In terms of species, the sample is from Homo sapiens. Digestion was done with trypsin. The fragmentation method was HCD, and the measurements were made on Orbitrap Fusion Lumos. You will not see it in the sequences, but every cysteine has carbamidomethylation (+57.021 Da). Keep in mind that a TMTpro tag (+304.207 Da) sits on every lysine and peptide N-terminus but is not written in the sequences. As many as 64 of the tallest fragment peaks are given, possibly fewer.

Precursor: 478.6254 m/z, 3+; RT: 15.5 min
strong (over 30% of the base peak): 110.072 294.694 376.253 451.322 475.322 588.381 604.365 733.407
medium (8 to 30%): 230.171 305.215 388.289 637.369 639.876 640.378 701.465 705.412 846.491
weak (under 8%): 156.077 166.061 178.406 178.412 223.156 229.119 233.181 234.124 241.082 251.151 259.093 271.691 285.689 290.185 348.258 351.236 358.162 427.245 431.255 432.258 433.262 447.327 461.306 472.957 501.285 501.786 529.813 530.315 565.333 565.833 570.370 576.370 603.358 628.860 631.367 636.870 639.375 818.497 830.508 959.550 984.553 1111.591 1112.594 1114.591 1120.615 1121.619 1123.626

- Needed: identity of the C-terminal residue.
  Lysine, symbol K.

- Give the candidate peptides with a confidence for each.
  1. AVEELHK [very strong, 99%]

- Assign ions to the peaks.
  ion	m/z
imm(H)	110.072
int LH-CO	223.156
int VE	229.119
int EE-H2O	241.082
int LH	251.151
int EE	259.093
y2++	294.694
whole tag	305.215
a1+	348.258
y3++	351.236
int VEE	358.162
b1+	376.253
a2+	447.327
y1+	451.322
b2+	475.322
y6++	529.813
y6++ M+1	530.315
y2-H2O+	570.370
a3+	576.370
y2+	588.381
b3+	604.365
y3+	701.465
a4+	705.412
b4+	733.407
a5+	818.497
y4+	830.508
b5+	846.491
y5+	959.550

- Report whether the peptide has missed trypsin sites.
  Zero missed sites.